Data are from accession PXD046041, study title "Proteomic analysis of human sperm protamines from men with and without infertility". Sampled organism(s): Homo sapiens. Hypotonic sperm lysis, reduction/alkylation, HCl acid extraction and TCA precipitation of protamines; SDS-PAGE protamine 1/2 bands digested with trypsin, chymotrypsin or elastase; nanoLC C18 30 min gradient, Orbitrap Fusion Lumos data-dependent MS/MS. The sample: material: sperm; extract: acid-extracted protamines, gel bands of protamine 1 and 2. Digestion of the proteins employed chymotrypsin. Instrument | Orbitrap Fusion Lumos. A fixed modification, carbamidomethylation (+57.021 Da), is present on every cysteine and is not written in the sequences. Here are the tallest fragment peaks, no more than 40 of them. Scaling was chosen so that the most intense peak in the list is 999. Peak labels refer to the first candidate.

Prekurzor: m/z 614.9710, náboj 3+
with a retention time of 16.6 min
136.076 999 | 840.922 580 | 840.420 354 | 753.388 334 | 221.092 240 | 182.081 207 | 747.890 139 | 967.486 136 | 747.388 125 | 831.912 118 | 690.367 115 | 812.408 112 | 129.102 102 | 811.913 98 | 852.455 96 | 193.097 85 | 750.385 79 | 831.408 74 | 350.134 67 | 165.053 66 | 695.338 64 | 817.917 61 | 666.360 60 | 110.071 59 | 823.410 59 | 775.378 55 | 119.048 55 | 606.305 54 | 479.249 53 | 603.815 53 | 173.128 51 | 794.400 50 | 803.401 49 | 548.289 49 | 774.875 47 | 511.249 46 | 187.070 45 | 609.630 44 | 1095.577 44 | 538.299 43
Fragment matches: 136.076 is immonium Y | 182.081 is y1 | 187.070 is internal-GE | 193.097 is a2 | 221.092 is b2 | 350.134 is b3 | 538.299 is y4 | 548.289 is y9²⁺ | 603.815 is y10-NH3²⁺ | 666.360 is y5 | 690.367 is y12²⁺ | 747.388 is y13²⁺ | 747.890 is y13²⁺+i | 753.388 is y6 | 774.875 is b14²⁺ | 775.378 is b14²⁺+i | 803.401 is y14-NH3²⁺ | 811.913 is y14²⁺ | 812.408 is y14²⁺+i | 831.408 is b15²⁺ | 831.912 is y15-NH3²⁺ | 840.420 is y15²⁺ | 840.922 is y15²⁺+i | 852.455 is y7 | 967.486 is y8 | 1095.577 is y9
First choice: YGENGVQKDVSQRSIY - 99%
Calculated mass: 1841.8908 Da
Explained intensity: 84%
Bond coverage: 12 of 15
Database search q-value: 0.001
Protein: Semenogelin-1 (SEMG1, P04279)
Protein positions: 360-375
Taxon: Homo sapiens
Observed mass: 1841.891 Da
Termini: one end was not made by the enzyme